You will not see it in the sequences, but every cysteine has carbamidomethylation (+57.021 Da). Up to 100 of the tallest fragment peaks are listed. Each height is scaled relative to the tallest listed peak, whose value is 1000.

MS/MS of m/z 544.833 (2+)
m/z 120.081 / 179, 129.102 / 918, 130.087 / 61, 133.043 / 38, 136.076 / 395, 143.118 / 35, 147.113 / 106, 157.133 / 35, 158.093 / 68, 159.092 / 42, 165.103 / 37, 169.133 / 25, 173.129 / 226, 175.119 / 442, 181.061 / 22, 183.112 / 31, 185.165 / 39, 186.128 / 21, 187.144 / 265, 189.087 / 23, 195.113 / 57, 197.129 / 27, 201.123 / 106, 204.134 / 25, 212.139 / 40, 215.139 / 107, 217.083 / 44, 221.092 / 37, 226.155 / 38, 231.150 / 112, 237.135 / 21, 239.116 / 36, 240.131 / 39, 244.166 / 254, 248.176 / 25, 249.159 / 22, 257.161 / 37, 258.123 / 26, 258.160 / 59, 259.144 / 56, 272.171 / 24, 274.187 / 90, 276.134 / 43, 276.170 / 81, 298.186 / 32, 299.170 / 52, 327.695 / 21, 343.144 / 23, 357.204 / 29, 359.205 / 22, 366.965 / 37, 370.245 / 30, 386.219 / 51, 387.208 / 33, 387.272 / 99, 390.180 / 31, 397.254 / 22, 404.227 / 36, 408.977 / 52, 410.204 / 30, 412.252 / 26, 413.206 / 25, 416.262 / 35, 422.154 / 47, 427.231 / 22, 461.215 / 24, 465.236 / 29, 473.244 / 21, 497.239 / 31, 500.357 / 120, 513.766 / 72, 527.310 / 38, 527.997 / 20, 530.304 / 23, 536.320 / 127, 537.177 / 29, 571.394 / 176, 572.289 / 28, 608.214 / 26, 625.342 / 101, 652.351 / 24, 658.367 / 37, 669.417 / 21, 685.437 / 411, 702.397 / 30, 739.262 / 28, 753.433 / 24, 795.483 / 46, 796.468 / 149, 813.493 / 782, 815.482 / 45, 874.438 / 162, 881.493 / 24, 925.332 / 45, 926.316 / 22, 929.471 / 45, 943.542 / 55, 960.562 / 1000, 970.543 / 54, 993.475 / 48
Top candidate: KFQNALLVR, confident, 99%
Mods: none | Formula: C50H85N15O12 | Calculated mass: 1087.6502 Da | Bonds covered: 8 of 8 | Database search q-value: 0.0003 | Organism: Homo sapiens | Cleavage: one end was not made by the enzyme | Order not fixed by the main ion series: none
Annotation:
120.081: imm(F)
158.093: y1-NH3
175.119: y1
248.176: a2
257.161: y2-NH3
258.160: b2-H2O
259.144: b2-NH3
274.187: y2
276.134: int. FQ
276.170: b2
299.170: int. NAL
370.245: y3-NH3
386.219: b3-H2O
387.208: b3-NH3
387.272: y3
390.180: int. FQN
404.227: b3
427.231: int. QNAL
461.215: int. FQNA
500.357: y4
536.320: precursor-NH3++
571.394: y5
572.289: b5-NH3
685.437: y6
702.397: b6
796.468: y7-NH3
813.493: y7
815.482: b7
943.542: y8-NH3
960.562: y8

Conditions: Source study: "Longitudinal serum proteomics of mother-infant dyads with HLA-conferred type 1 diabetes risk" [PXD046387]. In terms of species, the sample is from Homo sapiens. Recorded for this sample: material: serum; clinical group: HLA-conferred type 1 diabetes risk; time: time of delivery. The proteins were cleaved with trypsin. Mass spectrometer Q Exactive HF, fragmentation HCD.